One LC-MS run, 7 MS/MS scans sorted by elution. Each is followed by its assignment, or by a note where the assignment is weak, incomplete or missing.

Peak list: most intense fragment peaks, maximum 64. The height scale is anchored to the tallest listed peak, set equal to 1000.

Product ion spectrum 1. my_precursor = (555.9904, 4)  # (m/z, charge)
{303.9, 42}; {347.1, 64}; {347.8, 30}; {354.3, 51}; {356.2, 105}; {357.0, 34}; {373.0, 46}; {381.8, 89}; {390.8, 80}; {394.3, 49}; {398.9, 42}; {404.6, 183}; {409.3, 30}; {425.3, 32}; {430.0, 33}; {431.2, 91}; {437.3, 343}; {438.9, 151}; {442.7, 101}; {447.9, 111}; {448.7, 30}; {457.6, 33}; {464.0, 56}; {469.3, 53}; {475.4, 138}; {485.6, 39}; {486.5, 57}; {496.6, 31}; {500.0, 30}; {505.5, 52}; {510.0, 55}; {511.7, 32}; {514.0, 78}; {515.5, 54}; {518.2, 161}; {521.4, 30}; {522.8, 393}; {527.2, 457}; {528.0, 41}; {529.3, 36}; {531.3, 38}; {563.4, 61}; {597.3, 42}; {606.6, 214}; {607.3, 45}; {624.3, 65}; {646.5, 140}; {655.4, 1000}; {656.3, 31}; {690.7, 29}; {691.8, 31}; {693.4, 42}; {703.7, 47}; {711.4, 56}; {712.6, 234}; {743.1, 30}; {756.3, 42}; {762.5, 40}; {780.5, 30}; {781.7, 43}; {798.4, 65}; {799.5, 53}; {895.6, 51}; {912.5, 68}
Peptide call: HSTPSNSSNPSGPPS[Phospho]PNSPHR
Estimated confidence: 0.50
Lower-ranked matches: HSTPSNSSNPSGPPSPNS[Phospho]PHR - 0.35
The doubt is over which residue is modified.
Annotated peaks under the best match:
{303.9, 42} [?]; {347.1, 64} [?]; {347.8, 30} [?]; {354.3, 51} [?]; {356.2, 105} [b7^2+]; {357.0, 34} [?]; {373.0, 46} [?]; {381.8, 89} [?]; {390.8, 80} [?]; {394.3, 49} [?]; {398.9, 42} [?]; {404.6, 183} [?]; {409.3, 30} [y3]; {425.3, 32} [?]; {430.0, 33} [?]; {431.2, 91} [?]; {437.3, 343} [y12^3+ or y8-H3PO4^2+]; {438.9, 151} [?]; {442.7, 101} [?]; {447.9, 111} [?]; {448.7, 30} [?]; {457.6, 33} [?]; {464.0, 56} [?]; {469.3, 53} [?]; {475.4, 138} [y13^3+]; {485.6, 39} [?]; {486.5, 57} [?]; {496.6, 31} [?]; {500.0, 30} [?]; {505.5, 52} [?]; {510.0, 55} [?]; {511.7, 32} [?]; {514.0, 78} [?]; {515.5, 54} [?]; {518.2, 161} [?]; {521.4, 30} [?]; {522.8, 393} [?]; {527.2, 457} [?]; {528.0, 41} [?]; {529.3, 36} [?]; {531.3, 38} [?]; {563.4, 61} [?]; {597.3, 42} [?]; {606.6, 214} [y12-H3PO4^2+ or y11^2+]; {607.3, 45} [?]; {624.3, 65} [b6]; {646.5, 140} [y12-H2O^2+]; {655.4, 1000} [y12^2+]; {656.3, 31} [?]; {690.7, 29} [?]; {691.8, 31} [?]; {693.4, 42} [?]; {703.7, 47} [?]; {711.4, 56} [b7]; {712.6, 234} [y13^2+]; {743.1, 30} [?]; {756.3, 42} [?]; {762.5, 40} [?]; {780.5, 30} [?]; {781.7, 43} [?]; {798.4, 65} [b8]; {799.5, 53} [?]; {895.6, 51} [?]; {912.5, 68} [b9]

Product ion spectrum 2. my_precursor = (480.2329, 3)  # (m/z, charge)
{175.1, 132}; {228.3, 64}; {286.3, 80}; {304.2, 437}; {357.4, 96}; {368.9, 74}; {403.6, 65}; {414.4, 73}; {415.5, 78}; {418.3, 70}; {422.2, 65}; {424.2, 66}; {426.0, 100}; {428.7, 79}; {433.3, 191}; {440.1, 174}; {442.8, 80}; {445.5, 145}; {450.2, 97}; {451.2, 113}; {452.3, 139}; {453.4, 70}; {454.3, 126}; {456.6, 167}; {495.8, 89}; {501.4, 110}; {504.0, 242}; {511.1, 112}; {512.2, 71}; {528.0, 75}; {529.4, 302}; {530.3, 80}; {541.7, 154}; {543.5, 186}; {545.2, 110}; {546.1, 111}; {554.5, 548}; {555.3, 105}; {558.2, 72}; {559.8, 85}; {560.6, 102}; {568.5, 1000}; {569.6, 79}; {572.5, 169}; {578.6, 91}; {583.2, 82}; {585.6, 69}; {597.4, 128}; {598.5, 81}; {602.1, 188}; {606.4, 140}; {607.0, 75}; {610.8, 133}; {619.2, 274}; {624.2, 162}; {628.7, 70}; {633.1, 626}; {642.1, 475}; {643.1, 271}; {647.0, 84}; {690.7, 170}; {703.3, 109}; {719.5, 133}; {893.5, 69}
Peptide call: RAETAC[Propionamide]FREER
Estimated confidence: 0.75
Annotated peaks:
{175.1, 132} [y1]; {228.3, 64} [b2]; {286.3, 80} [?]; {304.2, 437} [y2]; {357.4, 96} [b3]; {368.9, 74} [y5^2+]; {403.6, 65} [?]; {414.4, 73} [?]; {415.5, 78} [?]; {418.3, 70} [?]; {422.2, 65} [?]; {424.2, 66} [?]; {426.0, 100} [b7^2+]; {428.7, 79} [?]; {433.3, 191} [y3]; {440.1, 174} [?]; {442.8, 80} [?]; {445.5, 145} [?]; {450.2, 97} [?]; {451.2, 113} [?]; {452.3, 139} [?]; {453.4, 70} [?]; {454.3, 126} [?]; {456.6, 167} [?]; {495.8, 89} [?]; {501.4, 110} [?]; {504.0, 242} [b8^2+]; {511.1, 112} [?]; {512.2, 71} [?]; {528.0, 75} [?]; {529.4, 302} [b5]; {530.3, 80} [b5 M+1]; {541.7, 154} [y8^2+]; {543.5, 186} [?]; {545.2, 110} [?]; {546.1, 111} [?]; {554.5, 548} [?]; {555.3, 105} [?]; {558.2, 72} [?]; {559.8, 85} [?]; {560.6, 102} [?]; {568.5, 1000} [b9^2+]; {569.6, 79} [?]; {572.5, 169} [?]; {578.6, 91} [?]; {583.2, 82} [?]; {585.6, 69} [?]; {597.4, 128} [?]; {598.5, 81} [?]; {602.1, 188} [?]; {606.4, 140} [y9^2+]; {607.0, 75} [?]; {610.8, 133} [?]; {619.2, 274} [?]; {624.2, 162} [?]; {628.7, 70} [?]; {633.1, 626} [b10^2+]; {642.1, 475} [y10^2+]; {643.1, 271} [?]; {647.0, 84} [?]; {690.7, 170} [?]; {703.3, 109} [b6]; {719.5, 133} [?]; {893.5, 69} [?]

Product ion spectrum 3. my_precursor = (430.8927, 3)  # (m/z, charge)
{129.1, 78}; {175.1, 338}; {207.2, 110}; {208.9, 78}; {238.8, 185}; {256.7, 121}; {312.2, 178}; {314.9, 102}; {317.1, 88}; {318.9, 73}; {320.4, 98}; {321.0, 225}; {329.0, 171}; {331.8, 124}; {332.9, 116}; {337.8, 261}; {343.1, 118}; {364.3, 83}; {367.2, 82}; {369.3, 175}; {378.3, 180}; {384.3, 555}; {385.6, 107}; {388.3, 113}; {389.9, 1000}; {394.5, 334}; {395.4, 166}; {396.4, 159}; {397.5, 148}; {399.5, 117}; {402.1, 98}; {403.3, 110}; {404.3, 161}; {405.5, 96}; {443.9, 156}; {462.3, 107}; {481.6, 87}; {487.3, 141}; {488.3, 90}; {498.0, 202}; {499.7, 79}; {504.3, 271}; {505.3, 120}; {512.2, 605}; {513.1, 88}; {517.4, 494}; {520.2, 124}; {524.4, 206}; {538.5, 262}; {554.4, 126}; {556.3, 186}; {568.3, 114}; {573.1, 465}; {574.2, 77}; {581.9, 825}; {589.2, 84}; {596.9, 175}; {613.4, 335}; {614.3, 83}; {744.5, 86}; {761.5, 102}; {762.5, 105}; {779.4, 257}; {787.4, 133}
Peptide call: KEFVC[Propionamide]TVTHR
Estimated confidence: 0.75
Annotated peaks:
{129.1, 78} [?]; {175.1, 338} [y1]; {207.2, 110} [y3^2+]; {208.9, 78} [?]; {238.8, 185} [?]; {256.7, 121} [?]; {312.2, 178} [y2]; {314.9, 102} [?]; {317.1, 88} [?]; {318.9, 73} [?]; {320.4, 98} [?]; {321.0, 225} [?]; {329.0, 171} [?]; {331.8, 124} [?]; {332.9, 116} [?]; {337.8, 261} [?]; {343.1, 118} [?]; {364.3, 83} [?]; {367.2, 82} [?]; {369.3, 175} [?]; {378.3, 180} [?]; {384.3, 555} [?]; {385.6, 107} [?]; {388.3, 113} [?]; {389.9, 1000} [b6^2+]; {394.5, 334} [y6^2+]; {395.4, 166} [?]; {396.4, 159} [?]; {397.5, 148} [?]; {399.5, 117} [?]; {402.1, 98} [?]; {403.3, 110} [?]; {404.3, 161} [?]; {405.5, 96} [?]; {443.9, 156} [y7^2+]; {462.3, 107} [?]; {481.6, 87} [?]; {487.3, 141} [b4-NH3]; {488.3, 90} [?]; {498.0, 202} [?]; {499.7, 79} [?]; {504.3, 271} [b4]; {505.3, 120} [b4 M+1]; {512.2, 605} [y4]; {513.1, 88} [y4 M+1]; {517.4, 494} [y8^2+]; {520.2, 124} [?]; {524.4, 206} [?]; {538.5, 262} [?]; {554.4, 126} [?]; {556.3, 186} [?]; {568.3, 114} [?]; {573.1, 465} [?]; {574.2, 77} [?]; {581.9, 825} [y9^2+]; {589.2, 84} [?]; {596.9, 175} [?]; {613.4, 335} [y5]; {614.3, 83} [y5 M+1]; {744.5, 86} [?]; {761.5, 102} [?]; {762.5, 105} [?]; {779.4, 257} [b6]; {787.4, 133} [y6]

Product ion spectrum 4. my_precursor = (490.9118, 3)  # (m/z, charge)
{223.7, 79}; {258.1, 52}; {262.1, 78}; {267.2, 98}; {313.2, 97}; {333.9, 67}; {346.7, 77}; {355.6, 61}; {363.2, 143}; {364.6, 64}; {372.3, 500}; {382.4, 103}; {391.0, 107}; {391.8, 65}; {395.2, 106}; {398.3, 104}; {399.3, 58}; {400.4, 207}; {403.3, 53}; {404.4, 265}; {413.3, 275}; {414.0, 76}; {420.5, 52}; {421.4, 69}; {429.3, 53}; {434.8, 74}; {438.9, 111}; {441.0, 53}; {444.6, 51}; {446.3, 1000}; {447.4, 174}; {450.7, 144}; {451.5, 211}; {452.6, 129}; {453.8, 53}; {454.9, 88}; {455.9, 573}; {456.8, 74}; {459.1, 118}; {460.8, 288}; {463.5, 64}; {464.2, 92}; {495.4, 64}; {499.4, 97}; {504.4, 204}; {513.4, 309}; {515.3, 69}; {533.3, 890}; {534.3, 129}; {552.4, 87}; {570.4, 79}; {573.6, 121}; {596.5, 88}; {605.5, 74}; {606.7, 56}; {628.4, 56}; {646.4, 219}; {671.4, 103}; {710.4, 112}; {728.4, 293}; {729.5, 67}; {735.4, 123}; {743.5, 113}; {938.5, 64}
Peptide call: SSQLD[Dehydrated]SGAPLSPSSR
Estimated confidence: 0.35
Lower-ranked matches: SS[Dehydrated]QLDSGAPLSPSSR - 0.20; S[Dehydrated]SQLDSGAPLSPSSR - 0.20; SSQLDS[Dehydrated]GAPLSPSSR - 0.10
The doubt is over which residue is modified.
Taxon: Mus musculus
Annotated peaks under the best match:
{223.7, 79} [y4^2+]; {258.1, 52} [?]; {262.1, 78} [y2]; {267.2, 98} [y5^2+]; {313.2, 97} [?]; {333.9, 67} [?]; {346.7, 77} [?]; {355.6, 61} [?]; {363.2, 143} [?]; {364.6, 64} [?]; {372.3, 500} [y7^2+]; {382.4, 103} [?]; {391.0, 107} [?]; {391.8, 65} [?]; {395.2, 106} [?]; {398.3, 104} [b4-H2O]; {399.3, 58} [?]; {400.4, 207} [?]; {403.3, 53} [?]; {404.4, 265} [b9-H2O^2+]; {413.3, 275} [b9^2+]; {414.0, 76} [?]; {420.5, 52} [?]; {421.4, 69} [?]; {429.3, 53} [y4-NH3]; {434.8, 74} [?]; {438.9, 111} [?]; {441.0, 53} [?]; {444.6, 51} [?]; {446.3, 1000} [y4]; {447.4, 174} [y4 M+1]; {450.7, 144} [?]; {451.5, 211} [?]; {452.6, 129} [?]; {453.8, 53} [?]; {454.9, 88} [?]; {455.9, 573} [?]; {456.8, 74} [?]; {459.1, 118} [?]; {460.8, 288} [b10-H2O^2+]; {463.5, 64} [?]; {464.2, 92} [?]; {495.4, 64} [?]; {499.4, 97} [?]; {504.4, 204} [b11-H2O^2+]; {513.4, 309} [b11^2+ or b5]; {515.3, 69} [y5-H2O]; {533.3, 890} [y5]; {534.3, 129} [y5 M+1]; {552.4, 87} [?]; {570.4, 79} [?]; {573.6, 121} [?]; {596.5, 88} [b13-H2O^2+]; {605.5, 74} [b13^2+]; {606.7, 56} [?]; {628.4, 56} [y6-H2O]; {646.4, 219} [y6]; {671.4, 103} [?]; {710.4, 112} [b8-H2O]; {728.4, 293} [b8]; {729.5, 67} [b8 M+1]; {735.4, 123} [?]; {743.5, 113} [y7]; {938.5, 64} [b10]

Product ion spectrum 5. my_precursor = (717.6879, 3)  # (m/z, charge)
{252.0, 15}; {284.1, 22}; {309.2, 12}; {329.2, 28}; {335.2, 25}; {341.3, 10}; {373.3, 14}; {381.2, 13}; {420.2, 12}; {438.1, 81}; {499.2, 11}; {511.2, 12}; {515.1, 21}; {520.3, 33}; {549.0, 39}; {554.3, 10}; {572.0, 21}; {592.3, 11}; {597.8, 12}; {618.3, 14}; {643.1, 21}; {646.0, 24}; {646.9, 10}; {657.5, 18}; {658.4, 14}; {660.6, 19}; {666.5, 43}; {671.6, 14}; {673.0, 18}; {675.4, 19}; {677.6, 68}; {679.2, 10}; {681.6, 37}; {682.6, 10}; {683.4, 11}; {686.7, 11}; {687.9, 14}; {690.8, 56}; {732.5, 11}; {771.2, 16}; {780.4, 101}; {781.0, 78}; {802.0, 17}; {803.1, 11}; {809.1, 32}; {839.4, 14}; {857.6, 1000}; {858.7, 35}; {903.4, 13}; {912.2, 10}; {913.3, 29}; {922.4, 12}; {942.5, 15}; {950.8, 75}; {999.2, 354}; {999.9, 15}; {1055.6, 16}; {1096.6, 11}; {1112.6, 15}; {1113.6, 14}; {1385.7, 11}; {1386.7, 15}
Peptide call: GPPGEPGPP[Oxidation]GPVGPP[Oxidation]GEKGEPGR
Estimated confidence: 0.65
Annotated peaks:
{252.0, 15} [?]; {284.1, 22} [?]; {309.2, 12} [?]; {329.2, 28} [y3]; {335.2, 25} [?]; {341.3, 10} [?]; {373.3, 14} [?]; {381.2, 13} [?]; {420.2, 12} [?]; {438.1, 81} [b5]; {499.2, 11} [?]; {511.2, 12} [?]; {515.1, 21} [y5]; {520.3, 33} [y10^2+]; {549.0, 39} [y11^2+]; {554.3, 10} [?]; {572.0, 21} [y18^3+]; {592.3, 11} [?]; {597.8, 12} [?]; {618.3, 14} [?]; {643.1, 21} [y6]; {646.0, 24} [?]; {646.9, 10} [?]; {657.5, 18} [?]; {658.4, 14} [?]; {660.6, 19} [?]; {666.5, 43} [?]; {671.6, 14} [?]; {673.0, 18} [?]; {675.4, 19} [?]; {677.6, 68} [?]; {679.2, 10} [?]; {681.6, 37} [?]; {682.6, 10} [?]; {683.4, 11} [?]; {686.7, 11} [?]; {687.9, 14} [?]; {690.8, 56} [b16^2+]; {732.5, 11} [?]; {771.2, 16} [?]; {780.4, 101} [y16^2+]; {781.0, 78} [?]; {802.0, 17} [?]; {803.1, 11} [?]; {809.1, 32} [y17^2+]; {839.4, 14} [?]; {857.6, 1000} [y18^2+]; {858.7, 35} [?]; {903.4, 13} [?]; {912.2, 10} [?]; {913.3, 29} [?]; {922.4, 12} [?]; {942.5, 15} [?]; {950.8, 75} [y20^2+]; {999.2, 354} [y21^2+]; {999.9, 15} [?]; {1055.6, 16} [?]; {1096.6, 11} [?]; {1112.6, 15} [?]; {1113.6, 14} [?]; {1385.7, 11} [?]; {1386.7, 15} [?]

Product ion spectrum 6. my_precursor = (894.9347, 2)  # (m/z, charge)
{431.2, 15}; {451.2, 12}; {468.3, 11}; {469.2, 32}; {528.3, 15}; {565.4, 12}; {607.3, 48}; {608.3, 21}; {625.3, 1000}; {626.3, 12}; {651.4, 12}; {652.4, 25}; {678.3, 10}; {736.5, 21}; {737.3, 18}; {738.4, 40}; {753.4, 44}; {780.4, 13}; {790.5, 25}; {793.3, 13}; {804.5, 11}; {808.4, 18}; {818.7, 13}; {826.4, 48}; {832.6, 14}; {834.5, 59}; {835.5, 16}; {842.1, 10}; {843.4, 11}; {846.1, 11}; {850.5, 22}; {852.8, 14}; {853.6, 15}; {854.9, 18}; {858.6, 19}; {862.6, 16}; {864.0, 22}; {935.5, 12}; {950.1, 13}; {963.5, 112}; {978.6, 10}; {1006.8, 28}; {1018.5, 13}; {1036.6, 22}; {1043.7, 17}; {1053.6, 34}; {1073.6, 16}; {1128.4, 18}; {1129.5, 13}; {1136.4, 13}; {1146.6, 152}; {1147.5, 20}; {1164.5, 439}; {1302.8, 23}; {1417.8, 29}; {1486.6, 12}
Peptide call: SAAAAD[Dehydrated]GGDQPLQPPGAAGR
Estimated confidence: 0.30
Lower-ranked matches: SAAAADGGD[Dehydrated]QPLQPPGAAGR - 0.05
The doubt is over which residue is modified.
Annotated peaks under the best match:
{431.2, 15} [?]; {451.2, 12} [?]; {468.3, 11} [?]; {469.2, 32} [b6]; {528.3, 15} [?]; {565.4, 12} [?]; {607.3, 48} [y7-H2O]; {608.3, 21} [?]; {625.3, 1000} [y7]; {626.3, 12} [y7 M+1]; {651.4, 12} [?]; {652.4, 25} [?]; {678.3, 10} [?]; {736.5, 21} [?]; {737.3, 18} [?]; {738.4, 40} [?]; {753.4, 44} [y8]; {780.4, 13} [?]; {790.5, 25} [?]; {793.3, 13} [?]; {804.5, 11} [?]; {808.4, 18} [?]; {818.7, 13} [?]; {826.4, 48} [b10]; {832.6, 14} [?]; {834.5, 59} [?]; {835.5, 16} [?]; {842.1, 10} [?]; {843.4, 11} [?]; {846.1, 11} [?]; {850.5, 22} [?]; {852.8, 14} [?]; {853.6, 15} [?]; {854.9, 18} [?]; {858.6, 19} [?]; {862.6, 16} [?]; {864.0, 22} [?]; {935.5, 12} [?]; {950.1, 13} [?]; {963.5, 112} [y10]; {978.6, 10} [?]; {1006.8, 28} [?]; {1018.5, 13} [?]; {1036.6, 22} [b12]; {1043.7, 17} [?]; {1053.6, 34} [?]; {1073.6, 16} [?]; {1128.4, 18} [?]; {1129.5, 13} [?]; {1136.4, 13} [?]; {1146.6, 152} [b13-H2O]; {1147.5, 20} [?]; {1164.5, 439} [b13]; {1302.8, 23} [y14-H2O]; {1417.8, 29} [y15]; {1486.6, 12} [?]

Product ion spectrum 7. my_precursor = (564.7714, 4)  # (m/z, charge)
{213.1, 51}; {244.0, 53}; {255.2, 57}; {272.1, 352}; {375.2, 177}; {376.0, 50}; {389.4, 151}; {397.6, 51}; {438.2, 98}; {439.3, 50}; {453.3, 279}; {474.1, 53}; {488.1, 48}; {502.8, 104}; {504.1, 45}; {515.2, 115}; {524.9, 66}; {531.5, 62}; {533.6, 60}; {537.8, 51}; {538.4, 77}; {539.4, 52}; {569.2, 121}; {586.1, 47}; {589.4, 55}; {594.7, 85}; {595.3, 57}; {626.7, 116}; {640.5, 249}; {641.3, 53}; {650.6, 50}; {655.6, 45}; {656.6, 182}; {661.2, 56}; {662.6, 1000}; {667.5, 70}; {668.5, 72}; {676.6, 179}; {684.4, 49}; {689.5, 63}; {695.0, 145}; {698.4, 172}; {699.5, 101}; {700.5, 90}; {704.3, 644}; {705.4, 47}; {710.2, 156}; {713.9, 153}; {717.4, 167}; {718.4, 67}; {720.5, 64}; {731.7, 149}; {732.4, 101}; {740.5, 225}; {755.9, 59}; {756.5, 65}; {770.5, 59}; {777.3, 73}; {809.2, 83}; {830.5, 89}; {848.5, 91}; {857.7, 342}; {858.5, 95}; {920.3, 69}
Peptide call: RDPC[Propionamide]PHQVDC[Carbamidomethyl]FLSRPTEK
Estimated confidence: 0.70
Annotated peaks:
{213.1, 51} [?]; {244.0, 53} [a2]; {255.2, 57} [b2-NH3]; {272.1, 352} [b2 or b4^2+]; {375.2, 177} [?]; {376.0, 50} [?]; {389.4, 151} [b6^2+]; {397.6, 51} [?]; {438.2, 98} [?]; {439.3, 50} [?]; {453.3, 279} [b7^2+]; {474.1, 53} [?]; {488.1, 48} [?]; {502.8, 104} [b8^2+]; {504.1, 45} [?]; {515.2, 115} [?]; {524.9, 66} [?]; {531.5, 62} [?]; {533.6, 60} [?]; {537.8, 51} [?]; {538.4, 77} [?]; {539.4, 52} [?]; {569.2, 121} [y9^2+]; {586.1, 47} [?]; {589.4, 55} [?]; {594.7, 85} [?]; {595.3, 57} [?]; {626.7, 116} [y10^2+]; {640.5, 249} [b10^2+ or b5]; {641.3, 53} [?]; {650.6, 50} [?]; {655.6, 45} [?]; {656.6, 182} [?]; {661.2, 56} [?]; {662.6, 1000} [y16^3+]; {667.5, 70} [?]; {668.5, 72} [?]; {676.6, 179} [y11^2+]; {684.4, 49} [?]; {689.5, 63} [?]; {695.0, 145} [?]; {698.4, 172} [?]; {699.5, 101} [?]; {700.5, 90} [?]; {704.3, 644} [b17^3+]; {705.4, 47} [?]; {710.2, 156} [?]; {713.9, 153} [b11^2+]; {717.4, 167} [y6]; {718.4, 67} [y6 M+1]; {720.5, 64} [?]; {731.7, 149} [?]; {732.4, 101} [?]; {740.5, 225} [y12^2+]; {755.9, 59} [?]; {756.5, 65} [?]; {770.5, 59} [b12^2+]; {777.3, 73} [b6]; {809.2, 83} [y13^2+]; {830.5, 89} [y7]; {848.5, 91} [y14-H2O^2+]; {857.7, 342} [y14^2+]; {858.5, 95} [?]; {920.3, 69} [?]

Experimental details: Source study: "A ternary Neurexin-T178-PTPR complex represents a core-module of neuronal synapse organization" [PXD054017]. The study's record names Mus musculus and Rattus norvegicus. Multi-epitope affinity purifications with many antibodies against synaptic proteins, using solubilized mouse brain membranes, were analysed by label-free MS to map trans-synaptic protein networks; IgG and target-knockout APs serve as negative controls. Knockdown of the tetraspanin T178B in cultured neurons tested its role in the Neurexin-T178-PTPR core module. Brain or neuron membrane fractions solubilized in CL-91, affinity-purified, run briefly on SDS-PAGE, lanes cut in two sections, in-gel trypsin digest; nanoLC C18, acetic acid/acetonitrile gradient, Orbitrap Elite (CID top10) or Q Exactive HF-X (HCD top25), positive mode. Conditions of this sample: material: brain membrane fraction; treatment: affinity purification with anti-XKR6; method: Orbitrap Elite, CID top10. Proteins were proteolysed with trypsin. Fragment m/z values are accurate only to about 0.5.